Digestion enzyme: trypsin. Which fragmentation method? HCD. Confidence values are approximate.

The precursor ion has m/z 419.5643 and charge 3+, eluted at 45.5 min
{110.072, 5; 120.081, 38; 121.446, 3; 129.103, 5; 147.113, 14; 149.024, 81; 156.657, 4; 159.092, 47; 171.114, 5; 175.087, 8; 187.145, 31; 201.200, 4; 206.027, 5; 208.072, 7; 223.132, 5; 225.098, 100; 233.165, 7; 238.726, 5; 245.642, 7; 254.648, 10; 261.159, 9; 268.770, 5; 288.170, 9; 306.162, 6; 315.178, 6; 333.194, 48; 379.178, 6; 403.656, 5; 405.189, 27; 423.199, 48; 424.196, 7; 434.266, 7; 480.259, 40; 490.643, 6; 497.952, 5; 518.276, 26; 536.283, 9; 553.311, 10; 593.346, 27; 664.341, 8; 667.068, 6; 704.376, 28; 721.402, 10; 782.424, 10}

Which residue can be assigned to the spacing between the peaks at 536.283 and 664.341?
The gap equals 128.058 and corresponds to glutamine (Q), which has a residue mass of 128.059.

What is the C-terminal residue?
Lysine, written K.

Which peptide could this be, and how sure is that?
SHPTIQLFWK
Estimated confidence: 0.99

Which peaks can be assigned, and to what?
b2: 225.098
b4: 423.199
y2: 333.194
W immonium: 159.092
y3: 480.259
F immonium: 120.081
y5-NH3: 704.376
b4-H2O: 405.189
y4: 593.346
b5-H2O: 518.276
y1: 147.113
y5: 721.402
internal LF: 261.159
b5: 536.283
b6: 664.341
internal LF-CO: 233.165
y1-H2O: 129.103
H immonium: 110.072